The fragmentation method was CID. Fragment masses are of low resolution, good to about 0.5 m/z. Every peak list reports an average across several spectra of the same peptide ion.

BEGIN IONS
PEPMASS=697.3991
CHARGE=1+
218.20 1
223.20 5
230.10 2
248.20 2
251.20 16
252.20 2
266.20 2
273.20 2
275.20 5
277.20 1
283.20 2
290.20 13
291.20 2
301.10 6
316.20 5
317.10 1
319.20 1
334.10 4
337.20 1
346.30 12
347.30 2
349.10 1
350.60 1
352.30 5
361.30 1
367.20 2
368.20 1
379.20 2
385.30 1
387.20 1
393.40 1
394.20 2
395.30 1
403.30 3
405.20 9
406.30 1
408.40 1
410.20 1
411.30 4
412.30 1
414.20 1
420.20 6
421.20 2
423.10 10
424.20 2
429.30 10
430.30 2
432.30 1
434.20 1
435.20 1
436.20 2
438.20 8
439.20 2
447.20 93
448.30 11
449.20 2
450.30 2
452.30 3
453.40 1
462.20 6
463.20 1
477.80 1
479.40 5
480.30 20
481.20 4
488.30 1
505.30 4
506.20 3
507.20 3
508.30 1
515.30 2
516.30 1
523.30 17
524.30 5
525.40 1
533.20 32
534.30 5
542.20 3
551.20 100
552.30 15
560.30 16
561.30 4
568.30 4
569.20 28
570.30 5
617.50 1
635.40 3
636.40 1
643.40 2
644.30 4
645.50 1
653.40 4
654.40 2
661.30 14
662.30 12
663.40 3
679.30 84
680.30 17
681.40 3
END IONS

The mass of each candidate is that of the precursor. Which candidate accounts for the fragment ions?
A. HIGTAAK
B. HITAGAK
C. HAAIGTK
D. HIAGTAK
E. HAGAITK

B fits best. How many b and y ions match? 6 for A, 10 for B, 5 for C, 8 for D and 8 for E.

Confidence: confident
Fragment assignments:
m/z 551.20: b6
m/z 447.20: y5
m/z 679.30: precursor-18
m/z 533.20: b6-18
m/z 480.30: b5
m/z 523.30: a6
m/z 251.20: b2
m/z 560.30: y6
m/z 552.30: b6 13C
m/z 346.30: y4
m/z 448.30: y5 13C
m/z 423.10: b4
m/z 429.30: y5-18
m/z 405.20: b4-18
m/z 534.30: b6-18 13C
m/z 481.20: b5 13C
m/z 561.30: y6 13C
m/z 424.20: b4 13C
m/z 430.30: y5-18 13C
m/z 406.30: b4-18 13C